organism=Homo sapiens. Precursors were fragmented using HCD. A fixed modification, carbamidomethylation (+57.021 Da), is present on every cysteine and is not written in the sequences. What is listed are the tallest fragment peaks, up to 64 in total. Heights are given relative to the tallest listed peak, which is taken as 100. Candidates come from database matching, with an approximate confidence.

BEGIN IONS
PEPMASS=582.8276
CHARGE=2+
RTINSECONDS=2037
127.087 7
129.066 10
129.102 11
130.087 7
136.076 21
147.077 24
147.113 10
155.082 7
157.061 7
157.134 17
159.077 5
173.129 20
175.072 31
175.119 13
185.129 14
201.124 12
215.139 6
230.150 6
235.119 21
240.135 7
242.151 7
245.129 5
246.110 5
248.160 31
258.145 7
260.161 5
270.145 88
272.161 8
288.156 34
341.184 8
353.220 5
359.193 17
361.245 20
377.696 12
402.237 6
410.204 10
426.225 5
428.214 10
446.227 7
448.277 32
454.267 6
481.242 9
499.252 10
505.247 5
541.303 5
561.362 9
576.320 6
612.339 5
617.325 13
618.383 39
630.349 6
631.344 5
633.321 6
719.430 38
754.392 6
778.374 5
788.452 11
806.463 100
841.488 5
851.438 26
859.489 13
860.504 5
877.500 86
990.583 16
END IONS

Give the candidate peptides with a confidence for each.
SSLASTGLSLTK
Match confidence: firm

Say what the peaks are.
[(147.113, "y1"), (248.160, "y2"), (361.245, "y3"), (448.277, "y4"), (561.362, "y5"), (618.383, "y6"), (719.430, "y7"), (806.463, "y8"), (877.500, "y9"), (990.583, "y10"), (175.072, "b2"), (288.156, "b3"), (359.193, "b4"), (446.227, "b5"), (129.102, "y1-H2O"), (130.087, "y1-NH3"), (230.150, "y2-H2O"), (788.452, "y8-H2O"), (859.489, "y9-H2O"), (157.061, "b2-H2O"), (270.145, "b3-H2O"), (341.184, "b4-H2O"), (428.214, "b5-H2O"), (147.077, "a2"), (260.161, "a3"), (157.134, "int LA-CO"), (159.077, "int AS"), (173.129, "int SL-CO"), (185.129, "int LA"), (201.124, "int SL"), (215.139, "int LT"), (240.135, "int GLS-H2O"), (246.110, "int STG"), (258.145, "int GLS"), (272.161, "int SLA")]